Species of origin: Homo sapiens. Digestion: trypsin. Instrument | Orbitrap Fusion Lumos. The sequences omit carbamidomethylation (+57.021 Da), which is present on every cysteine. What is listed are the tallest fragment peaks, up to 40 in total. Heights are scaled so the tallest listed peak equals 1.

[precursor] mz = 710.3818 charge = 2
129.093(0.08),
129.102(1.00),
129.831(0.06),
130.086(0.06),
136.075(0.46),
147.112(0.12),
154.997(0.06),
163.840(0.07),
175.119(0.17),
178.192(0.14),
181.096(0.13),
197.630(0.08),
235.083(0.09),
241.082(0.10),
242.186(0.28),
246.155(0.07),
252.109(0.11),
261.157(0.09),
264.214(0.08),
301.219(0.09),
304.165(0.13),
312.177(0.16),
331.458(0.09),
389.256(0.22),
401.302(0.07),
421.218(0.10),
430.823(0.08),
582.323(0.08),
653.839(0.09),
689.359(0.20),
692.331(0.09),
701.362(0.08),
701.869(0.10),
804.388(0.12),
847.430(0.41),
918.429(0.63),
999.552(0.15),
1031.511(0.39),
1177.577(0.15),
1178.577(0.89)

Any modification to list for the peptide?
No, none to report.

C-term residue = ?
Arginine, i.e. R.

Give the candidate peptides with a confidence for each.
- LKFLNDSEQVAR: 0.99

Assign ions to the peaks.
y1 (175.119), y2 (246.155), y6 (689.359), y7 (804.388), y8 (918.429), y9 (1031.511), y10 (1178.577), y11++ (653.839), b2 (242.186), b3 (389.256), prec-NH3++ (701.869)

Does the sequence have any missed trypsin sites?
Missed cleavages: 1; C-terminal to K2.

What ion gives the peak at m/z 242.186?
m/z 242.186 is due to b2, that is, the first 2 residues (LK), charge 1+.